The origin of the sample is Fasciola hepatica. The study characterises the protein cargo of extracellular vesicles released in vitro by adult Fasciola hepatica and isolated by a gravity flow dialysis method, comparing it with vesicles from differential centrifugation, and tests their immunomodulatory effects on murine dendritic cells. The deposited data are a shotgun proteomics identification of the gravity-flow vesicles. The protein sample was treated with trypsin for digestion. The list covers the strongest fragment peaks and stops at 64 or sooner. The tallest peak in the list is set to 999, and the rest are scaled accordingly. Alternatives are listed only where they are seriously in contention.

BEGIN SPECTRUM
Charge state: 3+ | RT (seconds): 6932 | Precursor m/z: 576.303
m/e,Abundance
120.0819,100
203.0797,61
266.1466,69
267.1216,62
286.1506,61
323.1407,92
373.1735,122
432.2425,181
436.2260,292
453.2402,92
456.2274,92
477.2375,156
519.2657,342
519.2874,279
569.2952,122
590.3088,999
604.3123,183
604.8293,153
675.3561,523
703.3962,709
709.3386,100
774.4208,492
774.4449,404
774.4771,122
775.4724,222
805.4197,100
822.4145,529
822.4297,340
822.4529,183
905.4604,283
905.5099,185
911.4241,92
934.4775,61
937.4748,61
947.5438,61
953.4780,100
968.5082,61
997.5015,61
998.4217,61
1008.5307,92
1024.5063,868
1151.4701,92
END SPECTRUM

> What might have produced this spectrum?
GHQIPAAFMALASGLDK (secure, 99%)

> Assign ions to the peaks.
imm(F) (120.0819) | b3 (323.1407) | internal SGLD (373.1735) | y4 (432.2425) | b4 (436.2260) | y9^2+ (453.2402) | b9^2+ (477.2375) | y5 (519.2874) | b11^2+ (569.2952) | y6 (590.3088) | b6 (604.3123) | b7 (675.3561) | y7 (703.3962) | y8 (774.4449) | b8 (822.4297) | y9 (905.4604) | b9 (953.4780) | b10 (1024.5063)